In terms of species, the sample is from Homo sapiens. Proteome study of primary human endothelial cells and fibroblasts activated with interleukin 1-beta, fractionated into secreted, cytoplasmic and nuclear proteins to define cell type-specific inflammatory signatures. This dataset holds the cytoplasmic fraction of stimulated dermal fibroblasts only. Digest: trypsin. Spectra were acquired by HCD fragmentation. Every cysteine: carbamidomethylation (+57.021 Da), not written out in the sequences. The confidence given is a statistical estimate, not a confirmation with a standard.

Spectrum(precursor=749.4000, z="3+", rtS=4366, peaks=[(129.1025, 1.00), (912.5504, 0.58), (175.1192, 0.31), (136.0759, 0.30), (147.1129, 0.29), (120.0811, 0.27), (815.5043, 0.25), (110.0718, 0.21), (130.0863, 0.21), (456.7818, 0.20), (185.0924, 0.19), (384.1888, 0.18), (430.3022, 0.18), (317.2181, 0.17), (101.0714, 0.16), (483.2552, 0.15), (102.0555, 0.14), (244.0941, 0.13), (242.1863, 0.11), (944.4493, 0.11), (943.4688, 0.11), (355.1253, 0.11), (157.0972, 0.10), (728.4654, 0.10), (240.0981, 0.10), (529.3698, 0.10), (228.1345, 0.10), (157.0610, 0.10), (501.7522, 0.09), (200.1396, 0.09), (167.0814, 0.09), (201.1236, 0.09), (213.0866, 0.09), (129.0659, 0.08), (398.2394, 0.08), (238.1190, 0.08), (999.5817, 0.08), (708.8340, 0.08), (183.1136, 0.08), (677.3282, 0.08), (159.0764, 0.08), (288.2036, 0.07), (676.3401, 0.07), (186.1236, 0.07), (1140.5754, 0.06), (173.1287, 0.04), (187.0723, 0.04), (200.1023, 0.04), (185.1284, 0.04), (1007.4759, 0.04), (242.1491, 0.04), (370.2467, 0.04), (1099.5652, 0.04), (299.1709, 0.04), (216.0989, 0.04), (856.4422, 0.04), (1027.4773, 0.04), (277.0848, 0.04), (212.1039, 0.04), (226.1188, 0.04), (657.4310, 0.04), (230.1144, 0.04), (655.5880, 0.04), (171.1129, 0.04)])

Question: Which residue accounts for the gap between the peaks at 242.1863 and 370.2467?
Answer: A difference of 128.0604 is observed; it matches glutamine (Q), residue mass 128.0586.

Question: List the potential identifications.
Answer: LKQLM[Oxidation]EQDASSSPSAQVIGLK (90%)

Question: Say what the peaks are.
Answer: y1-H2O+ 129.10, y9+ 912.55, y1+ 147.11, y8+ 815.50, y1-NH3+ 130.09, y9++ 456.78, int. PSAQ 384.19, y4+ 430.30, y3+ 317.22, Imm-Q 101.07, int. PSAQV 483.26, Imm-E 102.06, b2+ 242.19, y7+ 728.47, y5+ 529.37, b8++ 501.75, int. QVIG 398.24, y10+ 999.58, b3+ 370.25, int. AQV 299.17, y6+ 657.43

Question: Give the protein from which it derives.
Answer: Oxysterol-binding protein-related protein 3 (OSBPL3, Q9H4L5), residues 361 to 381.

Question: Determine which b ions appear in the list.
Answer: b2, b3 and b8.

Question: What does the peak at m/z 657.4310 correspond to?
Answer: Assignment for m/z 657.4310: y6+, i.e. the last 6 residues (QVIGLK), charge 1+.